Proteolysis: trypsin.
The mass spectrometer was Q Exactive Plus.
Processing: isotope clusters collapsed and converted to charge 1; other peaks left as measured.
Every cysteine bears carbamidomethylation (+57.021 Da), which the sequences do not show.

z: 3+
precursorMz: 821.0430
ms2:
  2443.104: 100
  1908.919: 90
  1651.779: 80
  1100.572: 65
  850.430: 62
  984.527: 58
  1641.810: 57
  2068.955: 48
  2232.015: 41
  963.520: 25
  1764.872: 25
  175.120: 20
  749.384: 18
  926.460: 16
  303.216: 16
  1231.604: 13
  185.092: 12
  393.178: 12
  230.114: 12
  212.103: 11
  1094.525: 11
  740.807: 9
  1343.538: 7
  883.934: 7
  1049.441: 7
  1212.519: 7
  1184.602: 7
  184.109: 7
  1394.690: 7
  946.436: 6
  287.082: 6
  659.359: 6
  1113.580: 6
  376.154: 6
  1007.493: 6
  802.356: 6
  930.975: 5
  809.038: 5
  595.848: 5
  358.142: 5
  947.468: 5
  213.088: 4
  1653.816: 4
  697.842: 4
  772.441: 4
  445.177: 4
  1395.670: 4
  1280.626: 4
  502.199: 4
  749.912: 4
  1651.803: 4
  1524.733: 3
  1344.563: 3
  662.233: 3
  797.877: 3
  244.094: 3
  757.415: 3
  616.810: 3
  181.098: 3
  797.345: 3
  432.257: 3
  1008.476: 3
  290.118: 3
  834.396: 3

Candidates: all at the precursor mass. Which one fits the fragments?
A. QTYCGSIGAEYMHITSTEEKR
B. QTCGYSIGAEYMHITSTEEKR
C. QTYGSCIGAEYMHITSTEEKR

It is A, QTYCGSIGAEYMHITSTEEKR. How many b and y ions match? 19 for A, 16 for B and 17 for C.

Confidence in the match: very strong
Explained peaks: 175.120: y1, 212.103: b2-H2O, 213.088: b2-NH3, 230.114: b2, 303.216: y2, 376.154: b3-NH3, 393.178: b3, 432.257: y3, 697.842: y11²⁺, 740.807: b13-H2O²⁺, 749.384: y6, 797.345: b14-H2O²⁺, 797.877: y13²⁺, 850.430: y7, 926.460: y16²⁺, 963.520: y8, 1049.441: b10-H2O, 1100.572: y9, 1231.604: y10, 1343.538: b12-H2O, 1394.690: y11, 1651.779: y14, 1764.872: y15, 1908.919: y17, 2068.955: y18, 2232.015: y19